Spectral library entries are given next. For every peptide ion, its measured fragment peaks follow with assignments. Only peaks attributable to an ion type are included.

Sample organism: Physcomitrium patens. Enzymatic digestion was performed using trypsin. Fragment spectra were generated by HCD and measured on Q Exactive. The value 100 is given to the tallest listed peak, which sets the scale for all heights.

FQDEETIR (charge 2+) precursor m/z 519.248
- 102.055,8 <Imm-E>
- 120.081,100 <Imm-F>
- 175.120,22 <y(1)>
- 276.134,14 <b(2)>
- 389.251,5 <y(3)>
- 436.709,14 <y(7)-H2O++>
- 647.334,11 <y(5)>
- 762.364,50 <y(6)>
- 873.395,14 <y(7)-NH3>
- 890.429,5 <y(7)>
Probability correct: 99%

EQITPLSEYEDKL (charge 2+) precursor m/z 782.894
- 102.055,17 <a(1)>
- 136.076,10 <Imm-Y>
- 183.149,12 <internal PL-CO>
- 187.144,8 <internal IT-CO>
- 197.128,6 <internal IT-H2O>
- 199.108,5 <internal TP>
- 211.144,5 <internal PL>
- 215.139,23 <internal IT>
- 240.098,63 <b(2)-H2O>
- 241.079,8 <b(2)-NH3>
- 244.129,7 <internal DK>
- 258.107,71 <b(2)>
- 260.196,12 <y(2)>
- 298.176,5 <internal PLS>
- 353.183,27 <b(3)-H2O>
- 371.193,18 <b(3)>
- 375.223,7 <y(3)>
- 427.216,6 <internal PLSE>
- 454.232,36 <b(4)-H2O>
- 547.274,13 <y(9)++>
- 667.330,14 <y(5)>
- 719.330,9 <internal PLSEYE>
- 883.411,20 <y(7)>
- 996.493,7 <y(8)>
- 1075.530,5 <y(9)-H2O>
- 1093.548,100 <y(9)>
- 1194.597,34 <y(10)>
- 1307.667,19 <y(11)>
Probability correct: 99%

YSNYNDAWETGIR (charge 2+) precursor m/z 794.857
- 136.075,100 <Imm-Y>
- 175.119,22 <y(1)>
- 223.107,31 <a(2)>
- 446.270,32 <y(4)>
- 575.318,33 <y(5)>
- 761.398,21 <y(6)>
- 832.429,28 <y(7)>
- 1061.491,51 <y(9)>
- 1224.540,24 <y(10)>
Probability correct: 99%

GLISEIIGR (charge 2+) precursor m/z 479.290
- 143.118,35 <a(2)>
- 171.113,16 <b(2)>
- 173.128,25 <internal IS-CO>
- 175.119,10 <y(1)>
- 201.123,50 <internal IS>
- 345.223,17 <y(3)>
- 458.306,22 <y(4)>
- 587.347,36 <y(5)>
- 674.384,100 <y(6)>
- 787.467,20 <y(7)>
Probability correct: 99%